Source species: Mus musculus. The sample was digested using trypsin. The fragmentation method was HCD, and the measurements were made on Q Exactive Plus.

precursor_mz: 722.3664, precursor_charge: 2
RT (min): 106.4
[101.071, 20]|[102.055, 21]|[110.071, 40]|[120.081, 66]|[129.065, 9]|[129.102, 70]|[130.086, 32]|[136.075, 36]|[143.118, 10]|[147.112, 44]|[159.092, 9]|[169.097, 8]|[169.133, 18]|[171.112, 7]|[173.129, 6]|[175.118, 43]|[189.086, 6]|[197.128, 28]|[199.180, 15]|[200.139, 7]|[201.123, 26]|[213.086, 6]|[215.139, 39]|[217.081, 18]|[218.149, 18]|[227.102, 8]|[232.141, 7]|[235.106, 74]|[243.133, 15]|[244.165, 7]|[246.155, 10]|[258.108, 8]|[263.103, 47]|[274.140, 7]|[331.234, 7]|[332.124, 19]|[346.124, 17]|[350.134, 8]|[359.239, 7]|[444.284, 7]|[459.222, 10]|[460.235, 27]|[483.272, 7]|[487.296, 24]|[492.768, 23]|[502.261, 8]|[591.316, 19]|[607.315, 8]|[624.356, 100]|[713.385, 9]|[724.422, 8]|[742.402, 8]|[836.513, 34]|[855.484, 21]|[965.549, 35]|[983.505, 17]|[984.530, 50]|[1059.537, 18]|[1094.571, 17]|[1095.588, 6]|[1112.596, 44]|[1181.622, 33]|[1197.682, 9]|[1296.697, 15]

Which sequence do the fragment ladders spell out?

For precursor m/z 722.3664 and charge 2+: neutral mass 1442.718 Da.

Starting from water plus a proton (19.018), the y series reads from the C-terminus:
y1 175.118: +156.100 = R
y2 246.155: +71.037 = A
y3 359.239: +113.084 = L/I
y4 487.296: +128.057 = Q
y5 624.356: +137.060 = H
y7 836.513: +212.157 = a mass that would fit L/I + V
y8 965.549: +129.036 = E
y10 1181.622: +216.073 = a mass that would fit D + T, or E + S
Intact peptide (MH+) less the final y ion: 262.10 = a mass that would fit D + F

b series, reading in from the N-terminus, initial value a proton (1.007):
b2 263.103: +262.096 = a mass that would fit D + F, or M + M
b3 350.134: +87.031 = S

Joining the ladders at b 350.134 and y 965.549: 129.05 = E

These steps get as far as (262.096 Da)SEE(212.157 Da)HQLAR, leaving the gaps open. Read L as L or I.

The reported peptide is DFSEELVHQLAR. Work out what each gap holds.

262.096 Da is DF, whose residues add up to 262.095.
212.157 Da is LV, whose residues add up to 212.152.
Whole peptide: calculated 1442.715 Da, measured 1442.718.

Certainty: very strong
Peak assignments:
- y(5), 624.356
- a(2), 235.106
- immonium F, 120.081
- b(2), 263.103
- y(1), 175.118
- immonium H, 110.071
- EL-CO internal, 215.139
- y(8), 965.549
- y(7), 836.513
- y(10), 1181.622
- y(4), 487.296
- immonium E, 102.055
- immonium Q, 101.071
- y(10)²⁺, 591.316
- b(3)-H2O, 332.124
- SE internal, 217.081
- SEE internal, 346.124
- EL internal, 243.133
- y(2), 246.155
- b(3), 350.134
- y(3), 359.239
- SE-CO internal, 189.086